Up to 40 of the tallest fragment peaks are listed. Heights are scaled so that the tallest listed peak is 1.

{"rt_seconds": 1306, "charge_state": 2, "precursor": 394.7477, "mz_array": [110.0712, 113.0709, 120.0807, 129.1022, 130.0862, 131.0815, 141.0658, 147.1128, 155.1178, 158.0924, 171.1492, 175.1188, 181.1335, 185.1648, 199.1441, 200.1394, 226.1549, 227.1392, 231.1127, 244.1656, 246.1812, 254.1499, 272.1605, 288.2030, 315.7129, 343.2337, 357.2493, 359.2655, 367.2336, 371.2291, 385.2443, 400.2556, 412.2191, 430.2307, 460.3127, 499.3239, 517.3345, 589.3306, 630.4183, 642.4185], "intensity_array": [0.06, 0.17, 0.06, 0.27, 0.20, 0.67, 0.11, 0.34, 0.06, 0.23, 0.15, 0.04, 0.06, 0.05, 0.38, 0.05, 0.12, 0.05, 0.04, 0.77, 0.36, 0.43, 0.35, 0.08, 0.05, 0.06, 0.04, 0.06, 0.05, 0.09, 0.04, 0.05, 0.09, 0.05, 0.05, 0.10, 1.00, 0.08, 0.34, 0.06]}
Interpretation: (cam)-TLGTIVK
Assignment confidence: 85%
Runners-up: other (prob. 15%)
PTMs: carbamidomethylation on the N-terminus
Formula: C35H65N9O11
Theoretical neutral mass: 787.4804 Da
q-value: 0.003
Protein match: Complement factor H (Cfh, P06909)
Location: 58-64
Measured neutral mass: 787.481 Da
Order not shown by the fragments: none
Matched peaks:
m/z 129.1022: y1-H2O
m/z 130.0862: y1-NH3
m/z 131.0815: a1
m/z 147.1128: y1
m/z 244.1656: a2
m/z 246.1812: y2
m/z 254.1499: b2-H2O
m/z 272.1605: b2
m/z 315.7129: y6 2+
m/z 359.2655: y3
m/z 371.2291: internal GTIV
m/z 385.2443: internal LGTI
m/z 412.2191: b4-H2O
m/z 430.2307: b4
m/z 460.3127: y4
m/z 499.3239: y5-H2O
m/z 517.3345: y5
m/z 630.4183: y6

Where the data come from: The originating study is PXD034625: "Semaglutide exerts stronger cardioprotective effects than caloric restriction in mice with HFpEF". Sample source (organism): Mus musculus. Experimental condition: material: blood plasma. The protein sample was treated with trypsin for digestion. The experiment used HCD for fragmentation.